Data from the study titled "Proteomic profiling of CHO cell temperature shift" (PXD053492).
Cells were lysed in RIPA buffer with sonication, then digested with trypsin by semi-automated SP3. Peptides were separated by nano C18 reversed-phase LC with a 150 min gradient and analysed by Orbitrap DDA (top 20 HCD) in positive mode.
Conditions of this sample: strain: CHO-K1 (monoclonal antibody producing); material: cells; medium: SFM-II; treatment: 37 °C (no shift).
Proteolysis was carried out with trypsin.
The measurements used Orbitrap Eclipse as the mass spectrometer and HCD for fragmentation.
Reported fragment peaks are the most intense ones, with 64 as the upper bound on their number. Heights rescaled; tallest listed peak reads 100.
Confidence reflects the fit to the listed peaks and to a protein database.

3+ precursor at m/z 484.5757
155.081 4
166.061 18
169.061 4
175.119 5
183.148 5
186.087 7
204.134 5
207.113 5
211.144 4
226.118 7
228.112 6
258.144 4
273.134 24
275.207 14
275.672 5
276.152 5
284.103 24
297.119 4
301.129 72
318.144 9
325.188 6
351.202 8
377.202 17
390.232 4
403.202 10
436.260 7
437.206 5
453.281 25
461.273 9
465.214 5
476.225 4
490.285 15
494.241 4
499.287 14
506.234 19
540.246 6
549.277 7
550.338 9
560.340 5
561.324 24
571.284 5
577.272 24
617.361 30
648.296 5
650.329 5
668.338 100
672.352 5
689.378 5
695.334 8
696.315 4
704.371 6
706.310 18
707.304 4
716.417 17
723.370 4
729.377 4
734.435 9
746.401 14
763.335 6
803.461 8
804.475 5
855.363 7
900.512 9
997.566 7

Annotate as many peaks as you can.
258.14,y2-H2O
276.15,y2
377.20,y3
490.29,y4
506.23,b4
549.28,a5
561.32,y5
577.27,b5
672.35,y6-NH3
689.38,y6
706.31,b6
729.38,y7-NH3
746.40,y7
763.34,b7

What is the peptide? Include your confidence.
GRYEAEGQALTEK
Posterior probability: 0.99
Probably mixed in: KNPLPPSVGVADKK (3+, m/z 483.95): y2 275.21, y3 390.23, b4 453.28, y4 461.27, y5 560.34, y6 617.36, y8 803.46, y9 900.51, y10 997.57